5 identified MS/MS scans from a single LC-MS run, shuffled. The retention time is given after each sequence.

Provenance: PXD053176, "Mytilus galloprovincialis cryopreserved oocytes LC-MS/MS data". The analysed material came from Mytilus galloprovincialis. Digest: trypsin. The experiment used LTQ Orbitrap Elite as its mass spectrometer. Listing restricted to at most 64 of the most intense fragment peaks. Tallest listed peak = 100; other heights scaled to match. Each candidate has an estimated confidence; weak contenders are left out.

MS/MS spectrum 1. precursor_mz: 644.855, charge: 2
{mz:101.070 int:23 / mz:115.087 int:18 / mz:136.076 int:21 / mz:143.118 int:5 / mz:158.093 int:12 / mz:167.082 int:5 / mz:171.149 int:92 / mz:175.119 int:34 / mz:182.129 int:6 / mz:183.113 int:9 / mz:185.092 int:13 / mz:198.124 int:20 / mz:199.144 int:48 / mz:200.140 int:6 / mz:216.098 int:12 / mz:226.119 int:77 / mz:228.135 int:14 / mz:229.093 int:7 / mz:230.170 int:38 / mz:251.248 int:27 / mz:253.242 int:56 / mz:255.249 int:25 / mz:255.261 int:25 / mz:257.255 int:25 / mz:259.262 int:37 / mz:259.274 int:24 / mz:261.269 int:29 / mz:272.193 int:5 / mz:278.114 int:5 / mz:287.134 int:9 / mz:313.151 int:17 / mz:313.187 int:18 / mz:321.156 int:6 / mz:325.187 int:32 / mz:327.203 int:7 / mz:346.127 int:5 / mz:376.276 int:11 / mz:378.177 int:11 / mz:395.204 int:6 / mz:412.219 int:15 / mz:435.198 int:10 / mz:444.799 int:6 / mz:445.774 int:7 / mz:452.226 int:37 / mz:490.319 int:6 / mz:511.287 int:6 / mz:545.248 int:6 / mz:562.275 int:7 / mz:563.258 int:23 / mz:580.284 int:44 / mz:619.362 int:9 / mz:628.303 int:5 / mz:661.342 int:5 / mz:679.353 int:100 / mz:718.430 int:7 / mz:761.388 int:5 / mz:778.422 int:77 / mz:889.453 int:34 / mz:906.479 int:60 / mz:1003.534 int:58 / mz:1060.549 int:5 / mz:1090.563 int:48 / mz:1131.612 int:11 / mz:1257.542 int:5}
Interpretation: VVSPQVVQGGYR - 0.99
What each peak is:
101.070 immonium Q
136.076 immonium Y
158.093 y1-NH3
167.082 internal SP-H2O
171.149 a2
175.119 y1
185.092 internal SP
198.124 internal PQ-CO
199.144 b2
200.140 internal QV-CO
226.119 internal PQ
228.135 internal QV
278.114 internal GGY
313.151 internal SPQ
321.156 y2-NH3
325.187 internal PQV
327.203 internal QVV
378.177 y3-NH3
395.204 y3
412.219 internal VSPQ
435.198 y4-NH3
452.226 y4
511.287 b5
563.258 y5-NH3
580.284 y5
679.353 y6
761.388 y7-NH3
778.422 y7
889.453 y8-NH3
906.479 y8
1003.534 y9
1090.563 y10
Eluted at 71.9 min

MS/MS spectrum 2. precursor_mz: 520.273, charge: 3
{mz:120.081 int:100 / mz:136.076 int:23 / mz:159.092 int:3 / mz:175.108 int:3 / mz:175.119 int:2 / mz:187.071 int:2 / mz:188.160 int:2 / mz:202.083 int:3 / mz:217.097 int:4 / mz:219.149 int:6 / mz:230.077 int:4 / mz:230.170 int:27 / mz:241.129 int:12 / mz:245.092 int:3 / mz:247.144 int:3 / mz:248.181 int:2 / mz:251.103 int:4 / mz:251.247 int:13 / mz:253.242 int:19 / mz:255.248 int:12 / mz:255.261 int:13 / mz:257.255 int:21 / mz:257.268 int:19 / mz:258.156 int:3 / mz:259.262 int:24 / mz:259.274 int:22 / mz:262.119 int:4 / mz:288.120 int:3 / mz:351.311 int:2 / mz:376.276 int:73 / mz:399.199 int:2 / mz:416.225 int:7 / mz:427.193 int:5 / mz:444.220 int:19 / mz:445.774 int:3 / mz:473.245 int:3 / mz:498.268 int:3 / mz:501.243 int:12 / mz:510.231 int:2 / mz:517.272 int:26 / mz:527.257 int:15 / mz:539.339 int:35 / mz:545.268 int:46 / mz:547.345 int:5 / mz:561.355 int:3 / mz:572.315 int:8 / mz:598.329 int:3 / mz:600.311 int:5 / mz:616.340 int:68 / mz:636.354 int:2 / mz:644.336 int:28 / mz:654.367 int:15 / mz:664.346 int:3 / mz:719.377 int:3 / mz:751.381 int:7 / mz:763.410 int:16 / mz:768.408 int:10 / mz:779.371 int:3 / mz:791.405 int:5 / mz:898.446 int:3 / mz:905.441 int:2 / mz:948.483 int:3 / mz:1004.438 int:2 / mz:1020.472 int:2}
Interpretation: TRGETVFNDYK[TMT6plex] - 0.99
What each peak is:
120.081 immonium F
136.076 immonium Y
187.071 internal GE
202.083 internal ND-CO
219.149 internal VF-CO
230.077 internal ND
230.170 intact tag
241.129 b2-NH3
247.144 internal VF
258.156 b2
262.119 internal FN
288.120 internal GET
376.276 y1
416.225 a4
427.193 b4-NH3
444.220 b4
517.272 a5
527.257 b5-H2O
539.339 y2
545.268 b5
616.340 a6
636.354 y3-H2O
644.336 b6
654.367 y3
751.381 y4-NH3
763.410 a7
768.408 y4
791.405 b7
898.446 y5-NH3
905.441 b8
1020.472 b9
Eluted at 77.8 min

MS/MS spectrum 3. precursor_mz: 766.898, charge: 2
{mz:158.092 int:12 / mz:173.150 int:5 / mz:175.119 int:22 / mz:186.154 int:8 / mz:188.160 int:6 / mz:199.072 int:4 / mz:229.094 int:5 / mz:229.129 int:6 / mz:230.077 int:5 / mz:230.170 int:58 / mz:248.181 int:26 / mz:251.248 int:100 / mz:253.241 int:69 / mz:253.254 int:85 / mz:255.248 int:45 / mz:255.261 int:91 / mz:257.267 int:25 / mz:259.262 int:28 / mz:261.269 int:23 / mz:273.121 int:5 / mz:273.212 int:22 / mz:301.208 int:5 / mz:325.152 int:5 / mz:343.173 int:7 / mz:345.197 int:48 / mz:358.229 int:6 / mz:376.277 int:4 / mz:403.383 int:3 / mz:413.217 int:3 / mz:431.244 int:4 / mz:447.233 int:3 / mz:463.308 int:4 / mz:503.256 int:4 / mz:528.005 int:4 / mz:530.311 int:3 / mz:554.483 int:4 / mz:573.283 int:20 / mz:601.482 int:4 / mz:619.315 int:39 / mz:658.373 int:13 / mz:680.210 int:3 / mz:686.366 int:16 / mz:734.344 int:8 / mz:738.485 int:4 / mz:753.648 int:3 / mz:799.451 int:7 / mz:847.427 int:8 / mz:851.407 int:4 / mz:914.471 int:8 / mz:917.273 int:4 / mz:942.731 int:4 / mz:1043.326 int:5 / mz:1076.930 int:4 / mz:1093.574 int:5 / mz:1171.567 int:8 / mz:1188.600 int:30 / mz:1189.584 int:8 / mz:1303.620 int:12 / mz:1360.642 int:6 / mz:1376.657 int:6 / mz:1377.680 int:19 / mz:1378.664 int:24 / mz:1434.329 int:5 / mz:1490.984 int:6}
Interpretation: [TMT6plex]-N[Deamidated]NNLIDTASNAR - 0.99
What each peak is:
158.092 y1-NH3
175.119 y1
229.129 y2-NH3
230.170 intact tag
273.121 internal ASN
343.173 y3-NH3
345.197 b1
431.244 a2
447.233 y4
573.283 b3
619.315 y6
658.373 a4
686.366 b4
734.344 y7
799.451 b5
847.427 y8
914.471 b6
1171.567 y11-NH3
1188.600 y11
Eluted at 90.1 min

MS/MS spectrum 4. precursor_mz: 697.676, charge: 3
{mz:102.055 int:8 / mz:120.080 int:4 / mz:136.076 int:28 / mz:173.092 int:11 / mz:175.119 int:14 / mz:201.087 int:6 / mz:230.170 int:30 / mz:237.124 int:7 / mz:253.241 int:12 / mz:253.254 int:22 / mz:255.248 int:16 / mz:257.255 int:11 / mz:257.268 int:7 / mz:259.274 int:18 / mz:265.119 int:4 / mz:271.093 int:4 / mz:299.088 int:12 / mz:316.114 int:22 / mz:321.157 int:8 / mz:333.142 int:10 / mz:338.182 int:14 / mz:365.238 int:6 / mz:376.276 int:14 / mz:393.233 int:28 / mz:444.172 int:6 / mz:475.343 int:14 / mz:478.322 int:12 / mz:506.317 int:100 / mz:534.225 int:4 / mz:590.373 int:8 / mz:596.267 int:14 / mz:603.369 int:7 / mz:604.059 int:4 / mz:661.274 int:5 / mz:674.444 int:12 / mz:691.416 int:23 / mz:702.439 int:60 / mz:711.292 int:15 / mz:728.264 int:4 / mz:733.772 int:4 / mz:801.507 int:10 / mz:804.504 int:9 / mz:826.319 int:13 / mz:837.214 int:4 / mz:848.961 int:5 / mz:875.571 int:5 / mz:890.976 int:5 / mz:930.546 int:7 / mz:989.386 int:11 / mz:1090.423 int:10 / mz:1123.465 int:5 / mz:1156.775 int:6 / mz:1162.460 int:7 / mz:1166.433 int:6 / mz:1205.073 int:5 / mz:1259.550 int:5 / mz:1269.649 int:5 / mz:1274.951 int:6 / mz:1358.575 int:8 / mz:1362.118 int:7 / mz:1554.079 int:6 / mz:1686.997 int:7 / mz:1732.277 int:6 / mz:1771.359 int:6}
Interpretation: [TMT6plex]-YLPVVEATYDDEEYR - 0.99
What each peak is:
102.055 immonium E
136.076 immonium Y
173.092 internal AT
175.119 y1
201.087 internal EA
230.170 intact tag
237.124 internal TY-CO
265.119 internal TY
321.157 y2-NH3
338.182 y2
365.238 a1
393.233 b1
478.322 a2
506.317 b2
596.267 y4
603.369 b3
674.444 a4
702.439 b4
711.292 y5
801.507 b5
826.319 y6
930.546 b6
989.386 y7
1090.423 y8
Eluted at 143.2 min

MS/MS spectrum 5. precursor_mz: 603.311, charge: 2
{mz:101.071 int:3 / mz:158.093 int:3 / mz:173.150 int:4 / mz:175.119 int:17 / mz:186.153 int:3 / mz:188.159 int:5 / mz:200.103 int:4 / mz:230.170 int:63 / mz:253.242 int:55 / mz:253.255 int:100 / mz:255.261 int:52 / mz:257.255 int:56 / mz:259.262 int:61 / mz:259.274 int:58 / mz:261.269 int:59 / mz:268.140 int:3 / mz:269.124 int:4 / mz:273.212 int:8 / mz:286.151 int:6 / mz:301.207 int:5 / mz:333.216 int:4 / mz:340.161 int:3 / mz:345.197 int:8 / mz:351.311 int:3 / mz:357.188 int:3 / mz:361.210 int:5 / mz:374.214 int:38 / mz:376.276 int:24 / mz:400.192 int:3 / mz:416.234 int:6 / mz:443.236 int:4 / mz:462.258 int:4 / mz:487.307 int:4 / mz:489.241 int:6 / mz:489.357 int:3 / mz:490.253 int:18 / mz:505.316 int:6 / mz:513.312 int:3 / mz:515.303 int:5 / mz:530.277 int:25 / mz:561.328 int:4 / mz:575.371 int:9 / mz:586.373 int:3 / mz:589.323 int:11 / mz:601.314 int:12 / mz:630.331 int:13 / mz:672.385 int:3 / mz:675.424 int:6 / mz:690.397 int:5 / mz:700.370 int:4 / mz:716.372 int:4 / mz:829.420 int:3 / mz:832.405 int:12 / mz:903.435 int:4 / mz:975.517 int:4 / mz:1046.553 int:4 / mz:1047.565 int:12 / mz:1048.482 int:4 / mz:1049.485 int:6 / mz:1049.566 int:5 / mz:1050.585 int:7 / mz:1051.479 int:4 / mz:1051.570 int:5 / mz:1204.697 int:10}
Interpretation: [TMT6plex]-MEVQN[Deamidated]AQR - 0.99
What each peak is:
101.071 immonium Q
158.093 y1-NH3
175.119 y1
230.170 intact tag
286.151 y2-NH3
333.216 a1
357.188 y3-NH3
361.210 b1
374.214 y3
462.258 a2
489.241 y4
490.253 b2
561.328 a3
589.323 b3
716.372 y6
832.405 b5
903.435 b6
Eluted at 61.7 min